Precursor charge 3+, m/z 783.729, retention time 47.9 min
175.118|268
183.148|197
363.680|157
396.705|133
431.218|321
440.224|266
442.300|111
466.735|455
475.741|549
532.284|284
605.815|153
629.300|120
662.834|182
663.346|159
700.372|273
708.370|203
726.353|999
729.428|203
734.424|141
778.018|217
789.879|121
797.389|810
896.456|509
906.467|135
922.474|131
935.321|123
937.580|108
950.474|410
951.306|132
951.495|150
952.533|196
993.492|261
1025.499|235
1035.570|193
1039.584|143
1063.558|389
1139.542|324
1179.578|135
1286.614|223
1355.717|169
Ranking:
  LRAHGQESAIFNEVAPGYFSR - 0.99
Monoisotopic mass: 2348.1662 Da
Explained intensity: 69%
Bonds covered: 11 of 20
Protein match: Secreted and transmembrane protein 1 (SECTM1, Q8WVN6)
Protein positions: 68-88
Organism: Homo sapiens
Observed mass: 2348.165 Da
Residues the ladder does not order: L1-E7, G17-S20
Marked peaks: 175.118 is y1; 363.680 is y6^2; 396.705 is b7^2; 431.218 is b8-H2O^2; 440.224 is b8^2; 466.735 is b9-H2O^2; 475.741 is b9^2; 532.284 is b10^2; 605.815 is b11^2; 629.300 is y5; 662.834 is b12^2; 726.353 is y6; 797.389 is y7; 896.456 is y8; 922.474 is a9; 950.474 is b9; 1025.499 is y9; 1035.570 is a10; 1063.558 is b10; 1139.542 is y10; 1286.614 is y11

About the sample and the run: Organism(s): Homo sapiens. Experimental condition: material: urine; method: MStern blot, Q Exactive, 75 min gradient, DDA. Digest: trypsin. Fragmentation by HCD.